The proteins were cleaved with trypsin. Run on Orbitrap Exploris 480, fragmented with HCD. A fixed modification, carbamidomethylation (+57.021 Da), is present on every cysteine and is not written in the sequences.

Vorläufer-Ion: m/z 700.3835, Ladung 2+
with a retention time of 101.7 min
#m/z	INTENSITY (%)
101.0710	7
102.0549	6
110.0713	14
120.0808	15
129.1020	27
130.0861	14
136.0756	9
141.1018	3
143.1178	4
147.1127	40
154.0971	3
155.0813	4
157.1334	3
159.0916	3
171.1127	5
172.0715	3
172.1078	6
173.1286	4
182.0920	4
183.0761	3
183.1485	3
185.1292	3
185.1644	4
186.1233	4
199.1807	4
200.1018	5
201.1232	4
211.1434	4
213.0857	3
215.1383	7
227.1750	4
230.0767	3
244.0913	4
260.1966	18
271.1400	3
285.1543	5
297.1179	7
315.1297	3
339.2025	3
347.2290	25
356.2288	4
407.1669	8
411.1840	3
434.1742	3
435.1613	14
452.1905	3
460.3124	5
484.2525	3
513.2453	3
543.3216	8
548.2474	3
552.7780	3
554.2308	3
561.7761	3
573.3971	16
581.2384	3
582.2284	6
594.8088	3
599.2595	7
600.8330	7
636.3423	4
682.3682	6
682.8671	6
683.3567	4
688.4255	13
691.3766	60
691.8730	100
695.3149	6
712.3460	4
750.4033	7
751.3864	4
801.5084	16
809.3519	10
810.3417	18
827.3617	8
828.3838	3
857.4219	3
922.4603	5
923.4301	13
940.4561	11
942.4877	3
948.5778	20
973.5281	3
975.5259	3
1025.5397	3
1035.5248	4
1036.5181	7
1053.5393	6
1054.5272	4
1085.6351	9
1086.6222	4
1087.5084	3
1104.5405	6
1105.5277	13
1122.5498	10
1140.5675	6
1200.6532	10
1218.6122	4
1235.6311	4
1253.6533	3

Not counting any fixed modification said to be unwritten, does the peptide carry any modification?
Nope.

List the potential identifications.
QADHFIDLLSLK 99%

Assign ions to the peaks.
a1 101.0710, imm(H) 110.0713, imm(F) 120.0808, y1-H2O 129.1020, y1-NH3 130.0861, y1 147.1127, a2 172.1078, LS-CO internal 173.1286, b2-H2O 182.0920, b2-NH3 183.0761, LL-CO internal 199.1807, b2 200.1018, LS internal 201.1232, LL internal 227.1750, y2 260.1966, b3-H2O 297.1179, b3 315.1297, y3 347.2290, b4-H2O 434.1742, b4-NH3 435.1613, b4 452.1905, y4 460.3124, DHFI internal 513.2453, y9++ 543.3216, y5 573.3971, b5-NH3 582.2284, b5 599.2595, y10++ 600.8330, y6 688.4255, parent-H2O++ 691.3766, parent-NH3++ 691.8730, b6-NH3 695.3149, b6 712.3460, y7 801.5084, b7-H2O 809.3519, b7-NH3 810.3417, b7 827.3617, b8-NH3 923.4301, b8 940.4561, y8 948.5778, a9 1025.5397, b9-H2O 1035.5248, b9-NH3 1036.5181, b9 1053.5393, y9 1085.6351, b10-H2O 1122.5498, b10 1140.5675, y10 1200.6532, b11-H2O 1235.6311, b11 1253.6533

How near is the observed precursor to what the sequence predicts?
Theory gives m/z 700.3826; the error is then +1.2 ppm.

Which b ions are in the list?
b2, b3, b4, b5, b6, b7, b8, b9, b10 and b11.